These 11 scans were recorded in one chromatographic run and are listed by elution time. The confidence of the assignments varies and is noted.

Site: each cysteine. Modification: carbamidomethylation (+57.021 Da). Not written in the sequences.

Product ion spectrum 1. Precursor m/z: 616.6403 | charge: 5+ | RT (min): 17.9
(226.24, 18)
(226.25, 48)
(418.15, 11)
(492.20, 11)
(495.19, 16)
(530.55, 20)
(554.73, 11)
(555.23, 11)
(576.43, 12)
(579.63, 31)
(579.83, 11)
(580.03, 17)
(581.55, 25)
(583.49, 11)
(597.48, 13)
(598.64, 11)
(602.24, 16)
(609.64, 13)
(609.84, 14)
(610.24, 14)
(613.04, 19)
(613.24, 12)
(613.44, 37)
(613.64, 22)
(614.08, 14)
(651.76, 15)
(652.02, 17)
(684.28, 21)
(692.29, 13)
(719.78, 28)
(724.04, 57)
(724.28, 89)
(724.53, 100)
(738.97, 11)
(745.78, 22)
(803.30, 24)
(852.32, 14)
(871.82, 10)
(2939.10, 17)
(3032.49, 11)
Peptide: GECEHHDHVVHHDNEEEHCHCYGR
Estimated confidence: probable, 90%
Cleavages seen: 8 of 23
Protein's organism: Arabidopsis thaliana
Order not fixed by the main ion series: G1-D7, H8-H11, N14-E17, C21-R24
Assignments: 613.44 is prec-NH3^5 M+1, 581.55 is y13+++, 803.30 is y12++, 745.78 is y11++, 613.64 is prec-NH3^5 M+2, 530.55 is b13+++, 613.04 is prec-H2O^5, 495.19 is y7++, 852.32 is y6, 692.29 is y5, 613.24 is prec-NH3^5, 555.23 is y4, 738.97 is y17+++, 418.15 is y6-NH3++, 492.20 is b12+++, 871.82 is y13++

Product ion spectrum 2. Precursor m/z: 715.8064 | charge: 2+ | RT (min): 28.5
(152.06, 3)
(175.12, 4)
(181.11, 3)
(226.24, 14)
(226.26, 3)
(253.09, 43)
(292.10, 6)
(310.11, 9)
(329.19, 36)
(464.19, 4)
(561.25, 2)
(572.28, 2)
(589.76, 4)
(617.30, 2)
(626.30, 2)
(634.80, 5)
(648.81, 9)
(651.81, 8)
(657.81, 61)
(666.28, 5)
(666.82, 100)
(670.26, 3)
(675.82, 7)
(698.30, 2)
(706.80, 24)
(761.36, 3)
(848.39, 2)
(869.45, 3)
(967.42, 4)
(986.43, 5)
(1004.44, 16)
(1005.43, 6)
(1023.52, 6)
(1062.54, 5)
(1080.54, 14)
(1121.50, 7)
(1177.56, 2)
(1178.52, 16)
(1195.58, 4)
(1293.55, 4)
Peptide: HDGPGPSLSSS[Phospho]PGR
Estimated confidence: probable, 95%
Cleavages seen: 8 of 13
Order not fixed by the main ion series: P4-G5, P6-L8, S10-S11, P12-G13
Assignments: 666.82 is prec-H3PO4++, 253.09 is b2, 329.19 is y3, 706.80 is prec-H2O++, 1004.44 is b11-H3PO4, 1178.52 is y12, 1080.54 is y12-H3PO4, 310.11 is b3, 1121.50 is y11, 1023.52 is y11-H3PO4, 292.10 is b3-H2O, 175.12 is y1, 1293.55 is y13, 589.76 is y12++, 1195.58 is y13-H3PO4, 464.19 is b5, 967.42 is y9, 670.26 is y6, 761.36 is b8, 869.45 is y9-H3PO4, 848.39 is b9, 572.28 is y6-H3PO4

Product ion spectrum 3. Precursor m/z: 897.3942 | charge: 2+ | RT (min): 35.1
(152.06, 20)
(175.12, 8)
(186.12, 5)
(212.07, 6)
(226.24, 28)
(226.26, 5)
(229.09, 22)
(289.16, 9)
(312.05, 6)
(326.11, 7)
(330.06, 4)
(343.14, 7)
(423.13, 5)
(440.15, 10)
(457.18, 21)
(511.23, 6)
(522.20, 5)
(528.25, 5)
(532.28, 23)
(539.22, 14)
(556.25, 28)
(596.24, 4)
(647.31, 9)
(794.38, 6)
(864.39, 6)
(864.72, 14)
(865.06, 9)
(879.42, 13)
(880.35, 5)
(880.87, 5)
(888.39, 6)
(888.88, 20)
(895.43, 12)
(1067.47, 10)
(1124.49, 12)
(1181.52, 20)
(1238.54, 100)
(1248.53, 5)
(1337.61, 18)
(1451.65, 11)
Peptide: NNNNVGGGGDTFDGSVNR
Estimated confidence: confident, 99%
Cleavages seen: 13 of 17
Order not fixed by the main ion series: G9-D10, G14-V16
Assignments: 1238.54 is y13, 556.25 is b5, 532.28 is y5, 229.09 is b2, 457.18 is b4, 888.88 is prec-NH3++, 1181.52 is y12, 1337.61 is y14, 539.22 is b5-NH3, 1124.49 is y11, 895.43 is y8, 1451.65 is y15, 440.15 is b4-NH3, 1067.47 is y10, 289.16 is y2, 647.31 is y6, 175.12 is y1, 343.14 is b3, 326.11 is b3-NH3, 888.39 is prec-H2O++, 794.38 is y7, 212.07 is b2-NH3, 528.25 is a5, 596.24 is b6-NH3

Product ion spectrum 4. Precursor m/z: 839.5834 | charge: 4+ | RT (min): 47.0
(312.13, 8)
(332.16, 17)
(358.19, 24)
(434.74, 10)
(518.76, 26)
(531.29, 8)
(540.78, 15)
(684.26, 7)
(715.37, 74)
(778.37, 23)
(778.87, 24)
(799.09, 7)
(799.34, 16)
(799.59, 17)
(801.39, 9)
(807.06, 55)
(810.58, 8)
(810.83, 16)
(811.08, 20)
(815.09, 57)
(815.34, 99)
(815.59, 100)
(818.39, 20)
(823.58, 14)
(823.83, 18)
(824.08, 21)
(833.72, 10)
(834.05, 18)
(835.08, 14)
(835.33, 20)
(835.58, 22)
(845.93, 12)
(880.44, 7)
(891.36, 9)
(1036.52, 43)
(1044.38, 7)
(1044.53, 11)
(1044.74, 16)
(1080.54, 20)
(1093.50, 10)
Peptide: SHSENEGY[Phospho]NSSDEHM[Oxidation]PCYVPSHPGSGLER
Estimated confidence: unlikely, 20%
Other contenders: SHSENEGYNS[Phospho]SDEHM[Oxidation]PCYVPSHPGSGLER [unlikely, 20%]; SHSENEGYNSS[Phospho]DEHM[Oxidation]PCYVPSHPGSGLER [unlikely, 15%]; another sequence or form [possible, 45%]
Too few site-determining ions to place the modification firmly.
Assignments (first sequence): 815.59 is prec-H3PO4++++ M+2, 815.34 is prec-H3PO4++++ M+1, 715.37 is y7, 815.09 is prec-H3PO4++++, 1036.52 is y10, 518.76 is y10++, 778.87 is y14++ M+1, 358.19 is y7++, 778.37 is y14++, 835.58 is prec-NH3++++ M+1, 824.08 is prec-CH4SO++++ M+2, 835.33 is prec-NH3++++, 823.83 is prec-CH4SO++++ M+1, 835.08 is prec-H2O++++, 823.58 is prec-CH4SO++++, 891.36 is y23+++, 312.13 is b3, 684.26 is b6

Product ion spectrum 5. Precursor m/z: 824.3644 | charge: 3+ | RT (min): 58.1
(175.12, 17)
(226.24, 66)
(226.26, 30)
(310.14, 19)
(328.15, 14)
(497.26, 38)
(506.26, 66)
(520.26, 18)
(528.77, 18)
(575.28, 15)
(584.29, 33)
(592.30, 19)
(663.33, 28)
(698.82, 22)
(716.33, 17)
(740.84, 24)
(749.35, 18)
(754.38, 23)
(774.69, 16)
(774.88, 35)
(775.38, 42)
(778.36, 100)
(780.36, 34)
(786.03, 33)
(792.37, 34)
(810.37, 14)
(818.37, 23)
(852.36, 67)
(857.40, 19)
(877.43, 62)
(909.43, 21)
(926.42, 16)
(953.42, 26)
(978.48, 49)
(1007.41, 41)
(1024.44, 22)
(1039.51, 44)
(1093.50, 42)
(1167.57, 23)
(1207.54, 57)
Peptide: S[Phospho]PEKEEVQPETLATPTQS[Phospho]PSR
Estimated confidence: likely, 75%
Other contenders: S[Phospho]PEKEEVQPETLATPTQSPS[Phospho]R [unlikely, 15%]; another sequence or form [unlikely, 10%]
Too few site-determining ions to place the modification firmly.
Assignments (first sequence): 852.36 is y7, 1039.51 is y18++, 1007.41 is b8, 953.42 is y8, 818.37 is prec-H2O+++, 754.38 is y7-H3PO4, 1024.44 is y9, 909.43 is b8-H3PO4, 310.14 is int(PET-H2O), 175.12 is y1, 810.37 is b14++, 328.15 is int(PET)

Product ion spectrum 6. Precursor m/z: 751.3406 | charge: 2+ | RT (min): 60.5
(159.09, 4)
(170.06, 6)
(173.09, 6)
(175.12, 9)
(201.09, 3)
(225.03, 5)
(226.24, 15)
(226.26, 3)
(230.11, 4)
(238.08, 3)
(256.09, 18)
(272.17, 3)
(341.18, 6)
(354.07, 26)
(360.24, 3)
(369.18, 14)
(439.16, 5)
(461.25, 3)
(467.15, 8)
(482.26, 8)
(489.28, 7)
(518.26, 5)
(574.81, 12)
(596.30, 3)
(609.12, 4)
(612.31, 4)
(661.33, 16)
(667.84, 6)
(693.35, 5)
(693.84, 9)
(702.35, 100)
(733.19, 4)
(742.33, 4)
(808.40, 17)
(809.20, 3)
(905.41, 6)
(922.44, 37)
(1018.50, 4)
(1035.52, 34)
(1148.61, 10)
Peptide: S[Phospho]GEILNFGDEGKR
Estimated confidence: confident, 99%
Cleavages seen: 10 of 12
Protein's organism: Arabidopsis thaliana
Order not fixed by the main ion series: G8-D9, G11-K12
Assignments: 702.35 is prec-H3PO4++, 922.44 is y8, 1035.52 is y9, 354.07 is b3, 256.09 is b3-H3PO4, 808.40 is y7, 661.33 is y6, 369.18 is b4-H3PO4, 574.81 is y10++, 1148.61 is y10, 175.12 is y1, 482.26 is b5-H3PO4, 467.15 is b4, 489.28 is y4, 905.41 is y8-NH3, 667.84 is y12++, 439.16 is a4, 518.26 is y9++, 225.03 is b2, 742.33 is prec-H2O++, 1018.50 is y9-NH3, 360.24 is y3, 596.30 is b6-H3PO4

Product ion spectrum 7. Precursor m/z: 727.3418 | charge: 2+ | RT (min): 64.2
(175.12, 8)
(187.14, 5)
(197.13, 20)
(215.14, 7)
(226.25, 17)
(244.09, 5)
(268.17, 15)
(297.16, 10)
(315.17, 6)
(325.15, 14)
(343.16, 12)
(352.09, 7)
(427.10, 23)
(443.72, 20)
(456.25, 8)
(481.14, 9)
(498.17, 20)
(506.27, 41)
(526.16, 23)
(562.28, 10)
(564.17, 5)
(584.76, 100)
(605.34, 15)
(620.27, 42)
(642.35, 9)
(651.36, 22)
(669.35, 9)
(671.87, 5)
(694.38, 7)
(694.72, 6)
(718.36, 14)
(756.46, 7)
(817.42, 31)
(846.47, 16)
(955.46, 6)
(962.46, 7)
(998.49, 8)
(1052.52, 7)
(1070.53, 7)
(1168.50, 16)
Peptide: LTAPSS[Phospho]PDVPYAR
Estimated confidence: probable, 95%
Cleavages seen: 6 of 12
Protein's organism: Arabidopsis thaliana
Order not fixed by the main ion series: L1-T2, P4-S6, P7-D8, P10-A12
Assignments: 584.76 is y10++, 620.27 is y11++, 506.27 is y4, 817.42 is y7, 197.13 is b2-H2O, 443.72 is y8-H3PO4++, 1168.50 is y10, 268.17 is b3-H2O, 605.34 is y5, 175.12 is y1, 1070.53 is y10-H3PO4, 352.09 is int(PSS[Phospho]), 215.14 is b2, 187.14 is a2, 564.17 is int(PSS[Phospho]PD)

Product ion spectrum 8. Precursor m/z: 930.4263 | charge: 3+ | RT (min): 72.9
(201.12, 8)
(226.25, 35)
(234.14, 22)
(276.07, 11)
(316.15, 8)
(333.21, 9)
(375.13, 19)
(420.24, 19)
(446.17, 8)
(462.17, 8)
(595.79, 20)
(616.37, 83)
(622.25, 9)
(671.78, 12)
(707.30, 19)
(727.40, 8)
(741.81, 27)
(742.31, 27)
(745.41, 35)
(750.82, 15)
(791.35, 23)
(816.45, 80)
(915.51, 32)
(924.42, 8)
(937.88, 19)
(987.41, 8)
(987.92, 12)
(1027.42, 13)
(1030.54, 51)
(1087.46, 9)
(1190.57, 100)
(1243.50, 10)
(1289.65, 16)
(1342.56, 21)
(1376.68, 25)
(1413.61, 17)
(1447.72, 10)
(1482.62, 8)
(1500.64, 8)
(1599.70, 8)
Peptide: IASEM[Oxidation]S[Phospho]PSKSEVASVCDVAEPVSVSK
Estimated confidence: likely, 70%
Other contenders: IAS[Phospho]EM[Oxidation]SPSKSEVASVCDVAEPVSVSK [unlikely, 15%]; IASEM[Oxidation]SPS[Phospho]KSEVASVCDVAEPVSVSK [unlikely, 10%]
Too few site-determining ions to place the modification firmly.
Assignments (first sequence): 1190.57 is y11, 616.37 is y6, 816.45 is y8, 1030.54 is y10, 745.41 is y7, 915.51 is y9, 742.31 is b14-NH3++, 741.81 is b14-H2O++, 1376.68 is y13, 791.35 is b15-H2O++, 234.14 is y2, 1342.56 is b12, 595.79 is y11++, 420.24 is y4, 937.88 is b17++, 707.30 is b13++, 375.13 is int(VCD), 1413.61 is b13, 1289.65 is y12, 750.82 is b14++, 1027.42 is b9, 671.78 is b12++, 987.92 is b18++ M+1, 276.07 is int(CD), 1447.72 is y14, 1243.50 is b11, 1087.46 is b20++, 333.21 is y3, 622.25 is b11++, 1482.62 is b14-H2O, 727.40 is y7-H2O, 924.42 is prec-H2O+++, 462.17 is int(SVCD), 987.41 is b18++, 446.17 is int(CDVA), 1599.70 is b15, 1500.64 is b14, 316.15 is int(SEV)

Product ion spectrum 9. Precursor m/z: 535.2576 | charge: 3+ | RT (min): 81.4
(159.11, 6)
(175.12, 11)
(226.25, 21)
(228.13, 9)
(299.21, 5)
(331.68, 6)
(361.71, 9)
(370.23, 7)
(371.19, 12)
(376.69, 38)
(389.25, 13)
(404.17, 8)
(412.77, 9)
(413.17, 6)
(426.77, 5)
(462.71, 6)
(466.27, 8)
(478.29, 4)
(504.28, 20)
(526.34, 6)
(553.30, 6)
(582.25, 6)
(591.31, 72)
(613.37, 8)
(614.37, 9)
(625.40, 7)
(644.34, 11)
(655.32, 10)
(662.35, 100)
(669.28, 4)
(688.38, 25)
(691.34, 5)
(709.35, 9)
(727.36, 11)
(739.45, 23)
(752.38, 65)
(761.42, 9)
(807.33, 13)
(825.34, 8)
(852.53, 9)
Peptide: TSS[Phospho]LLSSSVASDTLR
Estimated confidence: possible, 40%
Other contenders: TS[Phospho]SLLSSSVASDTLR [unlikely, 35%]; T[Phospho]SSLLSSSVASDTLR [unlikely, 15%]; TSSLLS[Phospho]SSVASDTLR [unlikely, 5%]
Too few site-determining ions to place the modification firmly.
Assignments (first sequence): 662.35 is y6, 591.31 is y5, 504.28 is y4, 389.25 is y3, 371.19 is b4-H3PO4, 175.12 is y1, 644.34 is y6-H2O, 761.42 is y7, 825.34 is b8-H2O, 582.25 is b5, 331.68 is y6++, 669.28 is b6
Looks chimeric with: VGKQLVNIPSFM[Oxidation]VR/3 at m/z 535.30, with 526.34 is b5, 625.40 is b6, 655.32 is y5, 739.45 is b7, 752.38 is y6, 852.53 is b8

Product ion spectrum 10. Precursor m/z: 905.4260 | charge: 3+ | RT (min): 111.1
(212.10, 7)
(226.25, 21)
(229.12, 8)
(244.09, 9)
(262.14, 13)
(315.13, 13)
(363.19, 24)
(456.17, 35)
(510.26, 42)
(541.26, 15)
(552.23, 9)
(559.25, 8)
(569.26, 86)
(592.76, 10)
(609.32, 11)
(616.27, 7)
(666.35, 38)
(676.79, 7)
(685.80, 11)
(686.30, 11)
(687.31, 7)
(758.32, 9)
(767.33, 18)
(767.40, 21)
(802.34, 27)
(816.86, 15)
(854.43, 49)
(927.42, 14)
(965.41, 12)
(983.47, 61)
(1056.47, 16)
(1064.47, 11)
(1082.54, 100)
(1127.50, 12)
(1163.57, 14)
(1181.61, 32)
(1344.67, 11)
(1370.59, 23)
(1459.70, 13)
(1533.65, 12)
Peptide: AQKAGY[Phospho]KAAIVYNDGY[Phospho]DELLVPR
Estimated confidence: possible, 60%
Other contenders: another sequence or form [possible, 40%]
Assignments: 1082.54 is b10, 1181.61 is b11, 1370.59 is y11, 767.33 is y12++, 816.86 is y13++, 1163.57 is b11-H2O, 1533.65 is y12, 686.30 is y11++ M+1, 1344.67 is b12, 685.80 is y11++, 758.32 is y12-H2O++, 676.79 is y11-H2O++

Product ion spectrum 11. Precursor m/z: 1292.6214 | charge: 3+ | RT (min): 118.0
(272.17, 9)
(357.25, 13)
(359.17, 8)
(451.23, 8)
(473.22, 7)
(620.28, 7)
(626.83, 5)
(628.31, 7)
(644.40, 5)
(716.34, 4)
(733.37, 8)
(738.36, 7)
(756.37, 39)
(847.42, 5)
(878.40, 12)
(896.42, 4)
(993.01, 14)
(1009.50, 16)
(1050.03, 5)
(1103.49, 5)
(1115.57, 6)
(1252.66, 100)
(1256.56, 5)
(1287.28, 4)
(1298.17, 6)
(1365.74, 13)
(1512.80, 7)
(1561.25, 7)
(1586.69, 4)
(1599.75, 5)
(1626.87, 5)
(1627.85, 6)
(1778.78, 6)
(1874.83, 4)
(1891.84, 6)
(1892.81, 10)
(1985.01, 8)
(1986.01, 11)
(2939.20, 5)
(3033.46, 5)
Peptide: FASPPQQPSSSS[Phospho]PGTIQNPNFNFIPFNSYSSIIPK
Estimated confidence: possible, 50%
Other contenders: FASPPQQPSS[Phospho]SSPGTIQNPNFNFIPFNSYSSIIPK [unlikely, 15%]; FASPPQQPSSS[Phospho]SPGTIQNPNFNFIPFNSYSSIIPK [unlikely, 10%]; FASPPQQPS[Phospho]SSSPGTIQNPNFNFIPFNSYSSIIPK [unlikely, 10%]
Too few site-determining ions to place the modification firmly.
Assignments (first sequence): 1252.66 is y11, 756.37 is b7, 993.01 is y17++, 1365.74 is y12, 357.25 is y3, 1986.01 is y17 M+1, 451.23 is int(PPQQ), 1985.01 is y17, 359.17 is int(PNF), 733.37 is int(PNFNFI), 738.36 is b7-H2O, 473.22 is int(NPNF), 628.31 is b6, 1512.80 is y13, 620.28 is int(PNFNF), 1891.84 is b18, 1298.17 is y23++, 1626.87 is y14, 626.83 is y11++, 644.40 is y6, 1050.03 is y18++

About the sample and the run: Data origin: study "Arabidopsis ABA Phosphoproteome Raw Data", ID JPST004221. Derived from Arabidopsis thaliana. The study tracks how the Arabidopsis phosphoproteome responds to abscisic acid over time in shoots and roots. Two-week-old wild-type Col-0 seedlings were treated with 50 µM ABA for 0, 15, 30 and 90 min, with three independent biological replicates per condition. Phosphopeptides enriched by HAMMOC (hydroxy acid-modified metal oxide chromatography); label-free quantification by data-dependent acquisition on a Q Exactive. Experimental condition: strain: Col-0; genotype: wild type; material: shoot; treatment: abscisic acid (ABA); dose: 50 µM; time: 90 min; extract: phosphopeptide enrichment (HAMMOC). The enzyme used for digestion was trypsin. Spectra were recorded on Q Exactive using HCD fragmentation.